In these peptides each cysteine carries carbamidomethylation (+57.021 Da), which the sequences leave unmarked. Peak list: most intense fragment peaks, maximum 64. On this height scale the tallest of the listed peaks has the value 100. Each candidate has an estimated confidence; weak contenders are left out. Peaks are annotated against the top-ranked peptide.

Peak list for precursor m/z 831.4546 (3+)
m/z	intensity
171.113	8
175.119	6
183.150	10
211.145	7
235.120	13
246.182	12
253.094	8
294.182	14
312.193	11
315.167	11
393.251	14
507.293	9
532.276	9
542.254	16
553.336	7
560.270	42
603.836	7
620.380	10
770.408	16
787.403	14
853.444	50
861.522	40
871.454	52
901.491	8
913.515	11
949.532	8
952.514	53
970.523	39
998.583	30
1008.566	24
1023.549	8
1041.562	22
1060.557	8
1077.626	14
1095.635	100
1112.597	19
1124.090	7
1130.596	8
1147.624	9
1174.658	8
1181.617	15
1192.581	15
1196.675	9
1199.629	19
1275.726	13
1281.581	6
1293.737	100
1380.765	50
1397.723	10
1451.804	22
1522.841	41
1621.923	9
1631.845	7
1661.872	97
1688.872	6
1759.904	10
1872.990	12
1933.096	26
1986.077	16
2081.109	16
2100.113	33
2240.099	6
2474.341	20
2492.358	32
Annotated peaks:
mz,ion
171.113,internal-VA
183.150,internal-PL-CO
211.145,internal-PL
235.120,internal-PH
246.182,y2
294.182,internal-PLT-H2O
312.193,internal-PLT
315.167,b3
393.251,y3
507.293,y4
532.276,a6
542.254,b6-H2O
553.336,internal-PLTVAA
560.270,b6
620.380,y5
770.408,b8
853.444,b9-H2O
861.522,y8
871.454,b9
952.514,b10-H2O
970.523,b10
998.583,y9
1023.549,b11-H2O
1041.562,b11
1095.635,y10
1112.597,b12
1124.090,b23++
1181.617,b13-H2O
1196.675,y11
1199.629,b13
1275.726,y12-H2O
1293.737,y12
1380.765,y13
1397.723,b15
1451.804,y14
1522.841,y15
1621.923,y16
1631.845,b17
1688.872,b18
1759.904,b19
1872.990,b20
1933.096,y19
1986.077,b21
2100.113,b22
2492.358,precursor
Best candidate: KADSSAPLTVAASPTPHGAILNFVK, 99%
Mods: none
Elemental formula: C112H182N30O34
Calculated monoisotopic mass: 2491.3435 Da
Error: -0.6 ppm
Intensity explained: 78%
Protein match: Lipoprotein (SRIMR7_33985, A0ABY3ZBL7)
Position in protein: 37-61
Protein's organism: Streptomyces rimosus
Observed mass: 2491.342 Da

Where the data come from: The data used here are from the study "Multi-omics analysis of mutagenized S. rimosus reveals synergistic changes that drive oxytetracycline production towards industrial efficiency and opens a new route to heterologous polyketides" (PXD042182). Organism: Streptomyces rimosus subsp. rimosus. Conditions of this sample: material: cells. The digesting enzyme was trypsin. Instrument of acquisition: Q Exactive HF. Multiply charged fragments may be listed at their singly charged m/z, since the data were charge-deconvoluted.